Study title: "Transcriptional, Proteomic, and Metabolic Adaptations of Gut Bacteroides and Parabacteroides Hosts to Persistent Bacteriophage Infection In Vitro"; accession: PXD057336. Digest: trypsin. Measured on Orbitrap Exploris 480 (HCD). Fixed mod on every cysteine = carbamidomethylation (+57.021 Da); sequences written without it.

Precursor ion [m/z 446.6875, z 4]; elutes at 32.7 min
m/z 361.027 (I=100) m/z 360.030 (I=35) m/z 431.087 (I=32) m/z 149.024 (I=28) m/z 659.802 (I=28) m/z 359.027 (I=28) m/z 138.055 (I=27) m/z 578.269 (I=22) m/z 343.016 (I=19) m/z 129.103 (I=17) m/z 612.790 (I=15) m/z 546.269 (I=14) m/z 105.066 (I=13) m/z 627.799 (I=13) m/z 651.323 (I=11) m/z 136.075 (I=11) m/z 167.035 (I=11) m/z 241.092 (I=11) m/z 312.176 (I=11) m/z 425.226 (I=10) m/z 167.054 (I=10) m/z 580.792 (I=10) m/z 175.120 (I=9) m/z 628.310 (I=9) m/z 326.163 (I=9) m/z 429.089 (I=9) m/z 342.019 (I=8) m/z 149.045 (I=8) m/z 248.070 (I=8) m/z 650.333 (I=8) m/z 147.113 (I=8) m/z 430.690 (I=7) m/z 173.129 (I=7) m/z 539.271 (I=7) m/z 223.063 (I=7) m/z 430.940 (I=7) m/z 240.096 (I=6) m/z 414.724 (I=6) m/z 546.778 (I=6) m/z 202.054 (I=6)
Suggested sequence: AM(ox)SCYGGRPAM(ox)EEHR
Confidence in the match: fairly high
Chemical formula: C70H110N24O25S3
Calculated mass: 1782.7236 Da
Cleavages seen: 4 of 14
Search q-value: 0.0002
Neutral mass: 1782.721 Da
Residues whose order the peaks leave open: A1-C4, G6-E13
Fragment ions: {"659.802": "y11 2+", "578.269": "y10 2+", "546.269": "y10-CH4SO 2+", "627.799": "y11-CH4SO 2+", "136.075": "imm(Y)", "312.176": "y2", "175.120": "y1", "430.690": "precursor-CH4SO 4+", "430.940": "precursor-CH4SO 4+ M+1"}